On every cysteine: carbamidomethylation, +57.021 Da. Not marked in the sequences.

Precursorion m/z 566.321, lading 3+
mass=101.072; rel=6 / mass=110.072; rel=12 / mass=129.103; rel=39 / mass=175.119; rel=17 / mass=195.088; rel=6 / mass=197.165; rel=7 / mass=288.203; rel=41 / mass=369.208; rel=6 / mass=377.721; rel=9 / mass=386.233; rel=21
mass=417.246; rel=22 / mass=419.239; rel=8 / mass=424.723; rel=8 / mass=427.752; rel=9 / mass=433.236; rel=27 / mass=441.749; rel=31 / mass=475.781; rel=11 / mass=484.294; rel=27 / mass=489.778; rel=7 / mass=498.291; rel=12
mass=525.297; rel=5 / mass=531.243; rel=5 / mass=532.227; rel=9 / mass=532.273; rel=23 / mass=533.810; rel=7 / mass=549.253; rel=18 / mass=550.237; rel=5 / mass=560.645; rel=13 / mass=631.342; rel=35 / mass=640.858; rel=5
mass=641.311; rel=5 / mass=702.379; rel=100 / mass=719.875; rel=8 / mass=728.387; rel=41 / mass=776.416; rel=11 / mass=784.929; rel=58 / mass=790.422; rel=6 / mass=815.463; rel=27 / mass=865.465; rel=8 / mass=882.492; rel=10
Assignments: 175.119 [y1 +R] | 288.203 [y2 +I] | 417.246 [y3 +E] | 532.273 [y4 +D] | 631.342 [y5 +V] | 702.379 [y6 +A] | 815.463 [y7 +I] | 728.387 [y12 2+] | 784.929 [y13 2+ +L] | 377.721 [b6 2+] | 882.492 [b7 +Q] | 441.749 [b7 2+] | 498.291 [b8 2+ +I] | 533.810 [b9 2+ +A] | 640.858 [b11 2+ +VD] | 719.875 [y12-NH3 2+] | 776.416 [y13-NH3 2+] | 369.208 [b6-NH3 2+] | 865.465 [b7-NH3] | 433.236 [b7-NH3 2+] | 489.778 [b8-NH3 2+] | 525.297 [b9-NH3 2+] | 560.645 [precursor-NH3 3+] | 101.072 [imm. Q]
Likeliest peptide: KLNRQNQIAVDEIR (almost certain)
Modifications: none | Elemental formula: C71H125N25O23 | Monoisotopic mass: 1695.9380 Da | Protein's organism: Homo sapiens | Order not fixed by the main ion series: N3-N6

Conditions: This sample is of Homo sapiens origin. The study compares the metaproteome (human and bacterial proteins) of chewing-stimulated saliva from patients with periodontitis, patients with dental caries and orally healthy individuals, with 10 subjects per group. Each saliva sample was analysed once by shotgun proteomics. The sample: material: stimulated saliva; extract: LysC and trypsin digest; method: nano-LC C18 reversed phase, Q Exactive HF, top12 DDA HCD. These are HCD spectra.